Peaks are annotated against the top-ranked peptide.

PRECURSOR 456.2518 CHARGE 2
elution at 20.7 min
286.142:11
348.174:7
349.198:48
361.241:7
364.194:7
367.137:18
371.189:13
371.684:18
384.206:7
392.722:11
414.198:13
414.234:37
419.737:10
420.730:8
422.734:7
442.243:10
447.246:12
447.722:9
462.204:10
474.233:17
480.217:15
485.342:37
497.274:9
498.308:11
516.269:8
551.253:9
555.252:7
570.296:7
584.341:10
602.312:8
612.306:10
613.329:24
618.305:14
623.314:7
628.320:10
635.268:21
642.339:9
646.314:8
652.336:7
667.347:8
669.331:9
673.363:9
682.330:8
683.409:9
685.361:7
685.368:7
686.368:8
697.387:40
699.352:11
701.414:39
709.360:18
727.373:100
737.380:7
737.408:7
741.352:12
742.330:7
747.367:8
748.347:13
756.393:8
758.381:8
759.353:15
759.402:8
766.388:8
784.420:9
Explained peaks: 361.24 is y(3) +LTK, 498.31 is y(4) +H, 613.33 is y(5) +D, 727.37 is y(6) +N, 364.19 is y(6)^2, 420.73 is y(7)^2 +L, 414.20 is b(4), 551.25 is b(5) +H, 709.36 is y(6)-H2O, 747.37 is b(7)-H2O, 447.25 is parent-H2O^2, 367.14 is NDH internal, 480.22 is LNDH internal
Best match: ALNDHLTK, probability 98%
Chemical formula: C39H66N12O13; Theoretical neutral mass: 910.4872 Da; Matched intensity: 28%; Cleavages seen: 5 of 7; Order not fixed by the main ion series: L6-K8

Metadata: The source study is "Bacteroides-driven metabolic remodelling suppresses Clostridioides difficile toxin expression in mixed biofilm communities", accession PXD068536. The biological material was derived from Phocaeicola dorei CL02T00C15. Sample conditions: strain: CL02T00C15; medium: SAB+ broth. Cleavage enzyme: trypsin. Instrument = timsTOF Pro.